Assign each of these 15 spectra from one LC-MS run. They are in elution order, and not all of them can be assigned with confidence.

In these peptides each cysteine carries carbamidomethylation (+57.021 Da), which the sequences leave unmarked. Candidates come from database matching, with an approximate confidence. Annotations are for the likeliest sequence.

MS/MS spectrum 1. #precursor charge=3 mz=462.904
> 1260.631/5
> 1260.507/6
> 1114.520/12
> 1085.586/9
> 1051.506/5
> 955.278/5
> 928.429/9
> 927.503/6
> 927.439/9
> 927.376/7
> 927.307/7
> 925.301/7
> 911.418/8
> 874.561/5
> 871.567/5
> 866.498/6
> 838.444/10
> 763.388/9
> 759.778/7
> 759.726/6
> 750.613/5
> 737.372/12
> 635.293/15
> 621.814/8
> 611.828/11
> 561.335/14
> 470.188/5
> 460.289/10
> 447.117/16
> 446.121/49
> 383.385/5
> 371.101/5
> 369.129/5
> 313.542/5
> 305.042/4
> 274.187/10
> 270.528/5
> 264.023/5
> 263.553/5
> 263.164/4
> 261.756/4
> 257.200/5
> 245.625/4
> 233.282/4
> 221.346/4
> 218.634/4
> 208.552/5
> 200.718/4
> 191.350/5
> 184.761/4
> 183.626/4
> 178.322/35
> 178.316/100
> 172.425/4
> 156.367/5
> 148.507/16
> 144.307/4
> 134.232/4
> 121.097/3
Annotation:
- 928.429: z(7)
- 1114.520: z(9) +SV
- 621.814: z(10)^2+ +K
- 274.187: c(3) +AGK
- 460.289: c(5) +SV
- 561.335: c(6) +T
- 1085.586: c(10)
- 611.828: c(11)^2+ +H
Proposed sequence: AGKSVTCHVKHY
Conf.: probable
Chemical formula: C60H95N19O17S | Calculated monoisotopic mass: 1385.6874 Da | Bonds covered: 6 of 11 | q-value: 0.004 | Protein: Immunoglobulin heavy constant alpha 1 (IGHA1, P01876) | Location: 79-90 | Organism: Homo sapiens

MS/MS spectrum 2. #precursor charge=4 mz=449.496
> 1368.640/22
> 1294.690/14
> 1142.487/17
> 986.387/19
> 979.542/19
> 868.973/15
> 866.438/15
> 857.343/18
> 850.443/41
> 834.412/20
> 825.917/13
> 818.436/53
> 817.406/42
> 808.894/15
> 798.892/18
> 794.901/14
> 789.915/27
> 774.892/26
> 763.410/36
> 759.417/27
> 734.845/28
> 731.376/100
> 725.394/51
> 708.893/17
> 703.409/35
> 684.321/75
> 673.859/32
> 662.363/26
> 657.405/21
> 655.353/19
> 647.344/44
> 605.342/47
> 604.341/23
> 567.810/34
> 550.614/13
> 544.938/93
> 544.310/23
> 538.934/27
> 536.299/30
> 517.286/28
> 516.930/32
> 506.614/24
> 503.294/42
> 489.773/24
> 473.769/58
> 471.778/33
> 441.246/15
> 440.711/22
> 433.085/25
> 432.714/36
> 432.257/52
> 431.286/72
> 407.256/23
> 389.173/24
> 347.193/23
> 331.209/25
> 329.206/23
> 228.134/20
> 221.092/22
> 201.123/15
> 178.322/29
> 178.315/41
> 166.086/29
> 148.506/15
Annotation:
- 655.353: y(12)^2+
- 605.342: z(5)
- 662.363: z(6) +G
- 763.410: z(7) +T
- 850.443: z(8) +S
- 489.773: z(9)^2+ +K
- 647.344: z(12)^2+ +TVD
- 725.394: z(13)^2+ +R
- 789.915: z(14)^2+ +E
- 201.123: b(2) +VT
- 347.193: c(3) +VTE
- 503.294: c(4) +R
- 604.341: c(5) +T
- 703.409: c(6) +V
- 818.436: c(7) +D
- 473.769: c(8)^2+ +K
- 517.286: c(9)^2+ +S
- 567.810: c(10)^2+ +T
- 708.893: c(13)^2+ +GKP
- 759.417: c(14)^2+ +T
- 506.614: c(14)^3+
- 544.310: c(15)^3+ +L
- 979.542: z(9)+H
- 1294.690: z(12)+H
Proposed sequence: VTERTVDKSTGKPTLY
Conf.: confident
Chemical formula: C78H131N21O27 | Calculated monoisotopic mass: 1793.9523 Da | Bonds covered: 13 of 15 | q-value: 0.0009 | Protein: Immunoglobulin mu heavy chain (P0DOX6) | Location: 547-562 | Organism: Homo sapiens

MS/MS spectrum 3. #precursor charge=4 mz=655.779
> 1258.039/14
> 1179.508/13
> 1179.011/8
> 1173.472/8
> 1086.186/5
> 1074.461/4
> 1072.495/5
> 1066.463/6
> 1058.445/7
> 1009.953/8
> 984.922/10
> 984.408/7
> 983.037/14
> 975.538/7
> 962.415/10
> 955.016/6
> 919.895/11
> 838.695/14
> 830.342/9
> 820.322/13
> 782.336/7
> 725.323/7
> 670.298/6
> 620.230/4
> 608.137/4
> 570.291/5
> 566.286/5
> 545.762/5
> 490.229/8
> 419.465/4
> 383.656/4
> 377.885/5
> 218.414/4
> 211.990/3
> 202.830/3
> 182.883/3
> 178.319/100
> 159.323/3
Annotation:
- 670.298: y(5)
- 1074.461: y(8) +FQE
- 1058.445: z(8)
- 1173.472: z(9) +D
- 830.342: z(13)^2+
- 1179.011: z(19)^2+
- 620.230: c(5)
- 962.415: c(8) +KVD
- 545.762: c(9)^2+ +K
- 782.336: c(13)^2+
- 919.895: c(15)^2+ +FQ
- 984.408: c(16)^2+ +E
- 1179.508: z(19)^2+ isotope
Proposed sequence: CSEPEKVDKDNEDFQESNRMY
Conf.: probable
Chemical formula: C107H162N30O43S2 | Calculated monoisotopic mass: 2619.0853 Da | Bonds covered: 8 of 20 | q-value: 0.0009 | Protein: Ceruloplasmin (CP, P00450) | Location: 240-260 | Organism: Homo sapiens

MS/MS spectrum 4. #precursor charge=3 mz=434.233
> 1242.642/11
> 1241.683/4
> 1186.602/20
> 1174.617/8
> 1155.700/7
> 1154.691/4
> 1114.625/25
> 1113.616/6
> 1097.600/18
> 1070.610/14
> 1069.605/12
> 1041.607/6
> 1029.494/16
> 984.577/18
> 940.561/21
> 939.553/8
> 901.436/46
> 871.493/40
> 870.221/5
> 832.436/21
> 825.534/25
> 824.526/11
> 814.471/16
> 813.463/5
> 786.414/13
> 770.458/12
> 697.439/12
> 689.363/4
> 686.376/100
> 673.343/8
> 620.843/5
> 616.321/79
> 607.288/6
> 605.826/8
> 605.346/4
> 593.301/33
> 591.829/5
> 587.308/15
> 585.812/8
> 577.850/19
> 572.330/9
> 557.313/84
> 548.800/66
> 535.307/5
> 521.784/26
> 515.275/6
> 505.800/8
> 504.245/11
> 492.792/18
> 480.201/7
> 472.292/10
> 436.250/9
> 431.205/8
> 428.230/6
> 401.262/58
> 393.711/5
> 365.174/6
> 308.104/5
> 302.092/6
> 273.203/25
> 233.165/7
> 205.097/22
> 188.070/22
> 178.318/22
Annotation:
- 205.097: y(1) +W
- 504.245: y(4) +GLE
- 689.363: y(6) +GK
- 786.414: y(7) +P
- 393.711: y(7)^2+
- 431.205: z(3) +LEW
- 616.321: z(5) +KG
- 673.343: z(6) +G
- 901.436: z(8) +MP
- 1029.494: z(9) +Q
- 593.301: z(10)^2+ +R
- 515.275: b(4)
- 548.800: b(10)^2+
- 273.203: c(2) +VR
- 401.262: c(3) +Q
- 686.376: c(6) +MPG
- 814.471: c(7) +K
- 871.493: c(8) +G
- 436.250: c(8)^2+
- 984.577: c(9) +L
- 492.792: c(9)^2+
- 1113.616: c(10) +E
- 557.313: c(10)^2+
- 1186.602: z(10)+H
- 813.463: c(7)-H
- 428.230: precursor-H2O^3+
Proposed sequence: VRQMPGKGLEW
Conf.: confident
Chemical formula: C58H93N17O15S | Calculated monoisotopic mass: 1299.6758 Da | Bonds covered: 10 of 10 | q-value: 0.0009

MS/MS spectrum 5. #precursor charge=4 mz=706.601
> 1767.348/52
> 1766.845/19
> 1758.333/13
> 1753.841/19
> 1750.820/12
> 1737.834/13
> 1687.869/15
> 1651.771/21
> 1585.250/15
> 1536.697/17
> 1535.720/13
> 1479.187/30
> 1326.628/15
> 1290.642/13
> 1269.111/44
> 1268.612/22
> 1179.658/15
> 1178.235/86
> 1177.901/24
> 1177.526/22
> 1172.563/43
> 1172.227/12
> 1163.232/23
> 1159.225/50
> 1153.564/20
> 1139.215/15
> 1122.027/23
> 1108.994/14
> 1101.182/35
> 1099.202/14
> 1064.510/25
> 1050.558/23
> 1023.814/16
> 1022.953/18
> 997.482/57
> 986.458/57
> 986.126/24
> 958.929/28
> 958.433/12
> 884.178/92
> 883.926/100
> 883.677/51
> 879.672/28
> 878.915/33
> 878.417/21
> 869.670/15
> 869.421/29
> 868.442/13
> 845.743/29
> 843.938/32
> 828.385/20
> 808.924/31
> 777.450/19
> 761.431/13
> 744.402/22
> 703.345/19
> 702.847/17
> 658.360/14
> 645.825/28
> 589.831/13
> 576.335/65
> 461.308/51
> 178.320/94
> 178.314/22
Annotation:
- 1687.869: c(16)
- 1064.510: y(10)-H2O
Proposed sequence: REGKQVGSGVTTDQVQAEAKESGPTTY
Conf.: unlikely

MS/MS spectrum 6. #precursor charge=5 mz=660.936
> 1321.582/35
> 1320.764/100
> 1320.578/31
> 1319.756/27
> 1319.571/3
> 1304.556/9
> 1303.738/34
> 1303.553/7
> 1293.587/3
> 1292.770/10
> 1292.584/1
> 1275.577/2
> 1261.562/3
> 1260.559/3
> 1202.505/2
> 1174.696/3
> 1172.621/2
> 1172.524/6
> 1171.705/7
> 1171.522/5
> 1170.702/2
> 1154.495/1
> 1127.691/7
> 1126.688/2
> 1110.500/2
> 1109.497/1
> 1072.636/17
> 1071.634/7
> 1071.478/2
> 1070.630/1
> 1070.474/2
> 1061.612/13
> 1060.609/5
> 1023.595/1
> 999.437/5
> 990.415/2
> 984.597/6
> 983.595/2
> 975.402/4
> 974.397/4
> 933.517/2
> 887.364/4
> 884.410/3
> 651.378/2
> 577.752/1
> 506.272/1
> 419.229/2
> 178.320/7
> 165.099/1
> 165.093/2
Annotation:
- 1023.595: c(10)
Proposed sequence: SPVPEGVRLADGPGHCKGRVEVKHQNQWY
Conf.: possible

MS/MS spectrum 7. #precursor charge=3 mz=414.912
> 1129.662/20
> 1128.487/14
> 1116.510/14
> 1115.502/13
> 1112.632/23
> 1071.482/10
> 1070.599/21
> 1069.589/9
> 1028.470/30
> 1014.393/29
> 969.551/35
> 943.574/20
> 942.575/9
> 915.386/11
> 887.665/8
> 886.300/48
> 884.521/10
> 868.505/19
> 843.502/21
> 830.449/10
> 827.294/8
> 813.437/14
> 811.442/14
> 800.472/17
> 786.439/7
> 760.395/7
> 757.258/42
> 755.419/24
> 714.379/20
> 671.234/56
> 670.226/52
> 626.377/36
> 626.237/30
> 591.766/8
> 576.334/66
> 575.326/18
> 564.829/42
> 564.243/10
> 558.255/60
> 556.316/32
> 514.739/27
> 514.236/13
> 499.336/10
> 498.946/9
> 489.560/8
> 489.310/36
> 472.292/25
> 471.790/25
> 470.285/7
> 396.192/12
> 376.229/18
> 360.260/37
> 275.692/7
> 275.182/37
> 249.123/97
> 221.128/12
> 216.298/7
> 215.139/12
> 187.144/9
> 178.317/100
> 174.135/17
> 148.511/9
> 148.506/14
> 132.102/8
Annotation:
- 132.102: y(1) +L
- 884.521: y(7)
- 626.377: z(5)
- 755.419: z(6) +E
- 868.505: z(7) +I
- 969.551: z(8) +T
- 1070.599: z(9) +T
- 472.292: b(4)
- 556.316: b(9)^2+
- 174.135: c(1) +R
- 275.182: c(2) +T
- 376.229: c(3) +T
- 489.310: c(4) +I
- 843.502: c(7) +EKP
- 942.575: c(8) +V
- 471.790: c(8)^2+
- 564.829: c(9)^2+ +W
- 1069.589: y(9)-NH3
Proposed sequence: RTTIEKPVWL
Conf.: confident
Chemical formula: C58H95N15O15 | Calculated monoisotopic mass: 1241.7132 Da | Bonds covered: 8 of 9 | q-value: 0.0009 | Protein: Ceruloplasmin (CP, P00450) | Location: 81-90 | Organism: Homo sapiens

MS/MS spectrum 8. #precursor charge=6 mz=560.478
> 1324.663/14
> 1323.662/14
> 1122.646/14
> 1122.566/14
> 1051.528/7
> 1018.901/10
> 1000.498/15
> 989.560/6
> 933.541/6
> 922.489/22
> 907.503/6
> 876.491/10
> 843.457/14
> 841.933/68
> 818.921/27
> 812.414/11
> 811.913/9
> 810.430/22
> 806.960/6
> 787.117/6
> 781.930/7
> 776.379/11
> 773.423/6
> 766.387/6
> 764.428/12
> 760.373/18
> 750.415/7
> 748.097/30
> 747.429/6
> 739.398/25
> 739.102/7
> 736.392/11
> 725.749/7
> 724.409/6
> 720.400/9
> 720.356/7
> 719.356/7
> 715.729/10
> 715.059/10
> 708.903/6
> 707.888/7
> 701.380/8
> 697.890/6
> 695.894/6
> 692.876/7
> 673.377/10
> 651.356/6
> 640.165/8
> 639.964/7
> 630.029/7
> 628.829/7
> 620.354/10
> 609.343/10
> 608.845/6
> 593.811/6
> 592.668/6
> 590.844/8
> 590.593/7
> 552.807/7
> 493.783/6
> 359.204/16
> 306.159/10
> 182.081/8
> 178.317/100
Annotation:
- 182.081: y(1) +Y
- 720.400: y(19)^3+
- 1000.498: z(8)
- 628.829: z(11)^2+ +AKG
- 692.876: z(12)^2+ +K
- 736.392: z(13)^2+ +S
- 843.457: z(15)^2+ +TI
- 907.503: z(16)^2+ +K
- 715.059: z(19)^3+ +SIE
- 306.159: c(2) +KC
- 620.354: c(5) +KVS
- 608.845: c(11)^2+
- 708.903: c(13)^2+ +SI
- 773.423: c(14)^2+ +E
- 630.029: c(17)^3+ +KTI
- 787.117: c(22)^3+
- 989.560: c(27)^3+
Proposed sequence: KCKVSNKGLPSSIEKTISKAKGQPREPQVY
Conf.: probable
Chemical formula: C146H249N43O45S | Calculated monoisotopic mass: 3356.8238 Da | Bonds covered: 12 of 29 | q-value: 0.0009 | Protein: Immunoglobulin heavy constant gamma 4 (IGHG4, P01861) | Location: 200-229 | Organism: Homo sapiens

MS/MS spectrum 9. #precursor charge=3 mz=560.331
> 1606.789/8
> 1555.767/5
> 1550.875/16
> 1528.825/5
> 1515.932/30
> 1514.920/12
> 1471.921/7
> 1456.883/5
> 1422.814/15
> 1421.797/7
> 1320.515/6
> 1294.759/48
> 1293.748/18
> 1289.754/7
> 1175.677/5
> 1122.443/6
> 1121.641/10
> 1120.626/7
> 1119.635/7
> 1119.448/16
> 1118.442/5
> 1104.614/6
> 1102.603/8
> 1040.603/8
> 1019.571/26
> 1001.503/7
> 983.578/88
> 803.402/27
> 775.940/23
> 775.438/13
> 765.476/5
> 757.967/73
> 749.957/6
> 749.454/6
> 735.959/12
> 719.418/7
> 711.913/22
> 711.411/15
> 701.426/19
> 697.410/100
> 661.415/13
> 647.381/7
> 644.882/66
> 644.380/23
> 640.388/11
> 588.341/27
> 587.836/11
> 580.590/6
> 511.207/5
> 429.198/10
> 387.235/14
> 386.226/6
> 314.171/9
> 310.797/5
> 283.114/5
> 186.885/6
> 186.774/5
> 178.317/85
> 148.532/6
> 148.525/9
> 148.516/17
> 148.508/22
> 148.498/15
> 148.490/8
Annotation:
- 719.418: y(12)^2+
- 661.415: z(5)
- 983.578: z(8) +QPP
- 1040.603: z(9) +G
- 1293.748: z(11) +RP
- 647.381: z(11)^2+
- 711.411: z(12)^2+ +Q
- 775.438: z(13)^2+ +Q
- 749.454: b(13)^2+
- 387.235: c(3) +LQQ
- 640.388: c(5) +RP
- 697.410: c(6) +G
- 1019.571: c(9) +QPP
- 1175.677: c(10) +R
- 588.341: c(10)^2+
- 644.882: c(11)^2+ +L
- 701.426: c(12)^2+ +L
- 1514.920: c(13) +I
- 757.967: c(13)^2+
- 1294.759: z(11)+H
- 1422.814: z(12)+H
- 1550.875: z(13)+H
- 386.226: c(3)-H
- 711.913: z(12)^2+ isotope
- 749.957: b(13)^2+ isotope
- 775.940: z(13)^2+ isotope
Proposed sequence: LQQRPGQPPRLLIY
Conf.: confident
Chemical formula: C77H127N23O19 | Calculated monoisotopic mass: 1677.9679 Da | Bonds covered: 10 of 13 | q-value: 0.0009

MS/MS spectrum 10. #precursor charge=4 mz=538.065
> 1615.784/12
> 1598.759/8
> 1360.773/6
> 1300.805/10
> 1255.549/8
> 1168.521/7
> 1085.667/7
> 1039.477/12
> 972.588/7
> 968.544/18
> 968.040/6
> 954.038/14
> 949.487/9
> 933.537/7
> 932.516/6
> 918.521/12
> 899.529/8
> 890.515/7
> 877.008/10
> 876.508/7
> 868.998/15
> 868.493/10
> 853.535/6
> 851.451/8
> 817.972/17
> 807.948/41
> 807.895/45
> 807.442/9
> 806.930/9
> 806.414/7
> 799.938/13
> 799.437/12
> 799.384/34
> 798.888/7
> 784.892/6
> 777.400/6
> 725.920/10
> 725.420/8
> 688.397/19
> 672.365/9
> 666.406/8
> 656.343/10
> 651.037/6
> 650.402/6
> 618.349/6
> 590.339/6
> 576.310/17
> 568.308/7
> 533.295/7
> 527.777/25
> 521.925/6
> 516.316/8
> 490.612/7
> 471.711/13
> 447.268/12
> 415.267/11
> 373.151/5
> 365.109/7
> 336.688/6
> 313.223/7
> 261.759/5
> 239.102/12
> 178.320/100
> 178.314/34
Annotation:
- 876.508: y(18)^2+
- 651.037: y(20)^3+ +AQ
- 851.451: z(9)
- 533.295: z(11)^2+ +TI
- 618.349: z(13)^2+ +GL
- 817.972: z(17)^2+
- 868.493: z(18)^2+ +T
- 932.516: z(19)^2+ +Q
- 968.040: z(20)^2+ +A
- 415.267: c(4)
- 516.316: c(5) +T
- 972.588: c(10)
- 1085.667: c(11) +L
- 650.402: c(13)^2+ +TI
- 918.521: c(19)^2+
- 954.038: c(20)^2+ +A
- 313.223: y(3)-H2O
- 868.998: z(18)^2+ isotope
- 877.008: y(18)^2+ isotope
Proposed sequence: VVAQTKAISGLTIDGHAVGAKL
Conf.: probable
Chemical formula: C95H165N27O29 | Calculated monoisotopic mass: 2148.2267 Da | Bonds covered: 10 of 21 | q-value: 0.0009 | Protein: IgGFc-binding protein (FCGBP, Q9Y6R7) | Location: 360-381 | Organism: Homo sapiens

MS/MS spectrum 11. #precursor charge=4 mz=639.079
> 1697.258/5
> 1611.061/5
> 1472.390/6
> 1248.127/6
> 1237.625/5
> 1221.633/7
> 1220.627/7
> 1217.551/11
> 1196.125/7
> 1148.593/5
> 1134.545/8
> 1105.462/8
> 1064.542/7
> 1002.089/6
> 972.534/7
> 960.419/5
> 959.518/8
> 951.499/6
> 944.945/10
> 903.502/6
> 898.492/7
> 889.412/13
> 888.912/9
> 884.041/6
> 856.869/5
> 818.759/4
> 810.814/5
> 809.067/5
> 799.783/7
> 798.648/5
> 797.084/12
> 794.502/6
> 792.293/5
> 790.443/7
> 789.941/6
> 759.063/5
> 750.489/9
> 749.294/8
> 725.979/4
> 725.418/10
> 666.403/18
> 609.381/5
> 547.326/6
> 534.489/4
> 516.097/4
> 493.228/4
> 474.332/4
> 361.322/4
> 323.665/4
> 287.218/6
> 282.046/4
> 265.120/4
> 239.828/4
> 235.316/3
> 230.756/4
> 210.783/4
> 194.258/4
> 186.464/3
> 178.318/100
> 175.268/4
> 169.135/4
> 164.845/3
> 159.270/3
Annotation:
- 888.912: y(16)^2+
- 749.294: z(7)
- 1105.462: z(10) +EIN
- 944.945: z(17)^2+
- 1134.545: z(21)^2+
- 287.218: c(2) +IR
- 609.381: c(5) +QPP
- 666.403: c(6) +G
- 794.502: c(7) +K
- 547.326: c(10)^2+ +GLE
- 725.418: c(13)^2+ +WIG
- 789.941: c(14)^2+ +E
- 903.502: c(16)^2+ +IN
- 759.063: c(21)^3+
- 797.084: c(22)^3+ +N
- 790.443: c(14)^2+ isotope
- 889.412: y(16)^2+ isotope
Proposed sequence: IRQPPGKGLEWIGEINHSGSTNY
Conf.: confident
Chemical formula: C113H173N33O35 | Calculated monoisotopic mass: 2552.2772 Da | Bonds covered: 10 of 22 | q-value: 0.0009 | Protein: Immunoglobulin heavy variable 4-34 (IGHV4-34, P06331) | Location: 63-85 | Organism: Homo sapiens

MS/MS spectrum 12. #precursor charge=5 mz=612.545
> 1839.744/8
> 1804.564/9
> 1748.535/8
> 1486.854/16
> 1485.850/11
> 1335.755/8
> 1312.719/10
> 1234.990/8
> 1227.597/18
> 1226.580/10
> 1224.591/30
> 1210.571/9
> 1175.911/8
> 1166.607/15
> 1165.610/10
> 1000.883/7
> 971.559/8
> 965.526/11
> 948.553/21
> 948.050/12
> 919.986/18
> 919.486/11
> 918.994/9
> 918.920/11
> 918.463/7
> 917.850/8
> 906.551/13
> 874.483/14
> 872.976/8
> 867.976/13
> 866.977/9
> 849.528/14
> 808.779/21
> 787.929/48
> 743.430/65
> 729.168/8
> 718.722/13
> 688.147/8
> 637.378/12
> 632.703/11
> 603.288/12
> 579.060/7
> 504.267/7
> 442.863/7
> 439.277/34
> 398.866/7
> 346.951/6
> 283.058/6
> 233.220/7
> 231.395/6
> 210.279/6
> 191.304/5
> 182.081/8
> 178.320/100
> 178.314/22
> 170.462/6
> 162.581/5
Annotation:
- 872.976: y(15)^2+
- 1165.610: z(9)
- 787.929: z(13)^2+
- 718.722: z(19)^3+
- 874.483: z(24)^3+
- 439.277: c(4)
- 637.378: c(6) +TP
- 849.528: c(8) +IV
- 906.551: c(9) +G
- 1485.850: c(15)
- 743.430: c(15)^2+
- 948.050: c(19)^2+
- 1166.607: z(9)+H
- 948.553: c(19)^2+ isotope
- 1486.854: c(15) isotope
Proposed sequence: HVGKTPIVGQPSIPGGPVRLCPGRIRYF
Conf.: probable
Chemical formula: C139H224N42O34S | Calculated monoisotopic mass: 3057.6811 Da | Bonds covered: 7 of 27 | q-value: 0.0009 | Protein: Alpha-2-HS-glycoprotein (AHSG, P12763) | Location: 330-357 | Organism: Bos taurus

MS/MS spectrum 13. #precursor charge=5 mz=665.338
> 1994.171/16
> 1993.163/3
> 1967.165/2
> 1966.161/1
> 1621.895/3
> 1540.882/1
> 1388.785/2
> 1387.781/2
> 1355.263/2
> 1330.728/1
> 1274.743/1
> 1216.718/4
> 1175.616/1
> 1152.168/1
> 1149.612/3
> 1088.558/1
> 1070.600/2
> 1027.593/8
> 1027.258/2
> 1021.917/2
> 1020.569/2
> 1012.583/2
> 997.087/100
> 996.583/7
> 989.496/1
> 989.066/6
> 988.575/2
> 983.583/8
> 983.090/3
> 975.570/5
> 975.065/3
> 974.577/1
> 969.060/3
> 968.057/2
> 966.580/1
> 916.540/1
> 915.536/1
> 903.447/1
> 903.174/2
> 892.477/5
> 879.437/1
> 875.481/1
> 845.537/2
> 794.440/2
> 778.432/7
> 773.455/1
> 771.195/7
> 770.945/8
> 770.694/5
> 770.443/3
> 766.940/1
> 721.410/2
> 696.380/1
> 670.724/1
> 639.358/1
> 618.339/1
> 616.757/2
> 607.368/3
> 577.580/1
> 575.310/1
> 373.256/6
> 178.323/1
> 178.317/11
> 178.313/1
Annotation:
- 618.339: z(5)
- 916.540: z(8) +VKA
- 915.536: y(8)-NH3
- 1088.558: y(18)-H2O^2+
Proposed sequence: DNLEKETEGLRQEM(+15.99)SKDLEEVKAKVQPY
Conf.: possible

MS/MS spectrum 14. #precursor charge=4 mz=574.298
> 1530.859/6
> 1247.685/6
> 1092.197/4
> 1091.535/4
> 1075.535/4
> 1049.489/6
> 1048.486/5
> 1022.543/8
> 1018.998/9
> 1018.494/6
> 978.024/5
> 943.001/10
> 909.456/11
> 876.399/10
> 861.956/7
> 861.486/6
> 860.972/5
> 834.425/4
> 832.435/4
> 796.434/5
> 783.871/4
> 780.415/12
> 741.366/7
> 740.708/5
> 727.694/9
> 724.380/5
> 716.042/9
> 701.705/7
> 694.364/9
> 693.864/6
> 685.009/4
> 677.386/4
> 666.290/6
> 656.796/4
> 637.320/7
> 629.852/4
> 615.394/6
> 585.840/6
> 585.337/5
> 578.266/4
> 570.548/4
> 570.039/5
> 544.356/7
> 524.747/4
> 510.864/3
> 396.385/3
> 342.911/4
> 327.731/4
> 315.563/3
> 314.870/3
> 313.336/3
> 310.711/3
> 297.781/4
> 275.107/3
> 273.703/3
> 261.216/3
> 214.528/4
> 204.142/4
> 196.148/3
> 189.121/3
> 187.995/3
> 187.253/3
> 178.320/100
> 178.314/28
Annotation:
- 796.434: y(7)
- 780.415: z(7)
- 909.456: z(8) +E
- 1022.543: z(9) +L
- 1247.685: z(11) +KP
- 978.024: z(17)^2+
- 666.290: c(5)
- 1048.486: c(8) +EPR
- 524.747: c(8)^2+
- 637.320: c(10)^2+ +KP
- 693.864: c(11)^2+ +L
- 943.001: c(16)^2+
- 716.042: c(18)^3+ +NF
- 570.039: precursor-NH3^4+
- 694.364: c(11)^2+ isotope
- 1049.489: c(8) isotope
Proposed sequence: YCDLPEPRKPLEKAVANFF
Conf.: probable
Chemical formula: C106H160N26O29S | Calculated monoisotopic mass: 2293.1565 Da | Bonds covered: 8 of 18 | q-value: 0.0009 | Protein: Serotransferrin (TF, P02787) | Location: 155-173 | Organism: Homo sapiens

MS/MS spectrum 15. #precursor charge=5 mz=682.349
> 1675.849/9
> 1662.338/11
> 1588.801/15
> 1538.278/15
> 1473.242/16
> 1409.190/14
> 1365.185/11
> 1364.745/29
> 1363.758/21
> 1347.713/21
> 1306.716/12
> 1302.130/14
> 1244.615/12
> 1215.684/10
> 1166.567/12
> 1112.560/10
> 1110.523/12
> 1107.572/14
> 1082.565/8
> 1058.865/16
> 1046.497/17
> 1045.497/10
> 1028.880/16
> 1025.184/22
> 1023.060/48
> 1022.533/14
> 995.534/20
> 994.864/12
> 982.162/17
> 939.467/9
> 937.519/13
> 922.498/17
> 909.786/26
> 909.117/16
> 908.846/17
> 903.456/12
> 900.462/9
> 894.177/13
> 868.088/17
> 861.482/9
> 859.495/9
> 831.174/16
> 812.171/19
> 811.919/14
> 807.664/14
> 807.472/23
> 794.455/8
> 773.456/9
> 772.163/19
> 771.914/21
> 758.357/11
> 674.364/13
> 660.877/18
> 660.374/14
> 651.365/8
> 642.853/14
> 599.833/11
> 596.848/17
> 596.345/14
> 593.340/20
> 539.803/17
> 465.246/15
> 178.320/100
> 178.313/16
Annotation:
- 1045.497: z(19)^2+
- 868.088: z(24)^3+
- 939.467: z(26)^3+ +TI
- 982.162: z(27)^3+ +K
- 1347.713: b(25)^2+
- 465.246: c(4)
- 593.340: c(5) +K
- 807.472: c(7) +TI
- 922.498: c(8) +D
- 539.803: c(9)^2+ +R
- 596.345: c(10)^2+ +L
- 660.374: c(12)^2+ +AG
- 861.482: c(24)^3+
- 937.519: c(26)^3+ +EV
- 994.864: c(28)^3+ +DG
- 642.853: b(12)-H2O^2+
- 596.848: c(10)^2+ isotope
- 660.877: c(12)^2+ isotope
Proposed sequence: AFTQKTIDRLAGKPTHVNVSVVMAEVDGTCY
Conf.: probable
Chemical formula: C148H239N41O47S2 | Calculated monoisotopic mass: 3406.7013 Da | Bonds covered: 11 of 30 | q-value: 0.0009 | Protein: Isoform 1 of Immunoglobulin heavy constant alpha 1 (IGHA1, P01876-1) | Location: 323-353 | Organism: Homo sapiens

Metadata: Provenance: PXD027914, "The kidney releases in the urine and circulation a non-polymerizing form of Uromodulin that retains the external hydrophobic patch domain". The sample derives from Homo sapiens. Peptides were produced with chymotrypsin as the protease. The technique used to fragment the peptides was EThcD.